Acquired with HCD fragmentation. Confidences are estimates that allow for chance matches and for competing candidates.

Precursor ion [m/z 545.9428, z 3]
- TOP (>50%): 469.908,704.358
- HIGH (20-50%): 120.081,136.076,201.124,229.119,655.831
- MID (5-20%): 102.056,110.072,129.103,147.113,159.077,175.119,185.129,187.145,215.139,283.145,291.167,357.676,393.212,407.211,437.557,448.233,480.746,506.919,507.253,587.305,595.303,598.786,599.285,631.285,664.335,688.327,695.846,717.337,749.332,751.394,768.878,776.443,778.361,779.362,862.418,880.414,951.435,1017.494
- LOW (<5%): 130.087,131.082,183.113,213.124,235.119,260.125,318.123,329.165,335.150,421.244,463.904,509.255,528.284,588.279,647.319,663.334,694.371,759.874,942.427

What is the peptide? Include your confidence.
VEPHRHEGVFIC[Carbamidomethyl]R
Match probability: 99%

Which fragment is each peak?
[(704.358, "y11^2+"), (469.908, "y11^3+"), (201.124, "a2"), (120.081, "imm F"), (655.831, "y10^2+"), (229.119, "b2"), (110.072, "imm H"), (595.303, "y4"), (175.119, "y1"), (751.394, "y6"), (587.305, "y9^2+"), (695.846, "y11-17^2+"), (102.056, "imm E"), (862.418, "y7-18"), (437.557, "y10^3+"), (768.878, "y12^2+"), (1017.494, "y8"), (448.233, "y3"), (335.150, "y2"), (235.119, "internal-PH"), (509.255, "y8^2+"), (647.319, "y10-17^2+"), (759.874, "y12-18^2+"), (694.371, "y5"), (318.123, "y2-17")]